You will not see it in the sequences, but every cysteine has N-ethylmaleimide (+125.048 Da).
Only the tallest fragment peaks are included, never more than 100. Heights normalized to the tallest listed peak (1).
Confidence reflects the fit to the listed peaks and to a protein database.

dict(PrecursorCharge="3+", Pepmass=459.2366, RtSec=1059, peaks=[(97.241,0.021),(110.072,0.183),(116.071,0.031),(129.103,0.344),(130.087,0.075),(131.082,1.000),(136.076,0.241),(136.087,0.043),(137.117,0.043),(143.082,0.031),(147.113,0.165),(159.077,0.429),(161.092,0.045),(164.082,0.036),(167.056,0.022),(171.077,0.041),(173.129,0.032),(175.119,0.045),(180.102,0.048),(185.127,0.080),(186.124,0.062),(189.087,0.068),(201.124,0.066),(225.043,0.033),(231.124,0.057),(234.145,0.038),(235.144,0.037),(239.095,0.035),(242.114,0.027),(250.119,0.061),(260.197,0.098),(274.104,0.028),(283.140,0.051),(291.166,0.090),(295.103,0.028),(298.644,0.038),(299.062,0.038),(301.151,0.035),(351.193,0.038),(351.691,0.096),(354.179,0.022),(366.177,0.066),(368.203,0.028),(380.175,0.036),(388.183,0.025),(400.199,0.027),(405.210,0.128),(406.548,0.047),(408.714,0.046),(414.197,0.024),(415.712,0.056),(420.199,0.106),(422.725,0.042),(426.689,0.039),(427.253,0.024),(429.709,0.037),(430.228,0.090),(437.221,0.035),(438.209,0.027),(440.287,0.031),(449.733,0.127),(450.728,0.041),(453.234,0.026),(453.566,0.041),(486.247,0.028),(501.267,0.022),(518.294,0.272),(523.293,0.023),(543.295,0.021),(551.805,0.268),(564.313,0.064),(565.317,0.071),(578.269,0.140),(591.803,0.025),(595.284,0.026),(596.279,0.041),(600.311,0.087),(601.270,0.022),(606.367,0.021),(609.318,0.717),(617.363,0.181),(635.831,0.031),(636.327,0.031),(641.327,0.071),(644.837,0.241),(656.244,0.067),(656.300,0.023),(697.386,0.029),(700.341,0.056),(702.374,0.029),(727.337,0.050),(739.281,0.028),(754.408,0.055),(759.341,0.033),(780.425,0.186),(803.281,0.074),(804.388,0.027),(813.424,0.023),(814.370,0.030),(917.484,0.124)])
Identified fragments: 147.113 is y1 +K; 234.145 is y2 +S; 291.166 is y3 +G; 405.210 is y4 +N; 518.294 is y5 +L; 617.363 is y6 +V; 780.425 is y7 +Y; 917.484 is y8 +H; 523.293 is y9(2+) +K; 551.805 is y10(2+) +G; 368.203 is y10(3+); 609.318 is y11(2+) +D; 406.548 is y11(3+); 644.837 is y12(2+) +A; 430.228 is y12(3+); 159.077 is b2 +SA; 274.104 is b3 +D; 596.279 is b6 +GKH; 298.644 is b6(2+); 759.341 is b7 +Y; 380.175 is b7(2+); 429.709 is b8(2+) +V; 486.247 is b9(2+) +L; 129.103 is y1-H2O; 130.087 is y1-NH3; 388.183 is y4-NH3; 501.267 is y5-NH3; 450.728 is y8-NH3(2+); 543.295 is y10-NH3(2+); 600.311 is y11-H2O(2+); 635.831 is y12-H2O(2+); 636.327 is y12-NH3(2+); 578.269 is b6-H2O; 131.082 is a2; 453.234 is p-H2O(3+); 453.566 is p-NH3(3+); 186.124 is int(GK); 301.151 is int(DGK); 400.199 is int(HYV); 438.209 is int(DGKH); 110.072 is immonium H; 136.076 is immonium Y
Suggested sequence: SADGKHYVLNGSK (prob. 99%)
Calculated monoisotopic mass: 1374.6892 Da
Precursor error: -0.9 ppm
Cleavages seen: 12 of 12
Neutral mass: 1374.688 Da
Stretches of unproven order: none

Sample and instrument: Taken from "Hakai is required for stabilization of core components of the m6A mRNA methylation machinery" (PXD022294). The sample analysed here came from Drosophila melanogaster. Recorded for this sample: strain: S2R+; material: cells; silac mix: Hakai knockdown (heavy) vs lacZ control knockdown (light), forward. Protease used: trypsin. Instrument and fragmentation method: Q Exactive Plus, HCD.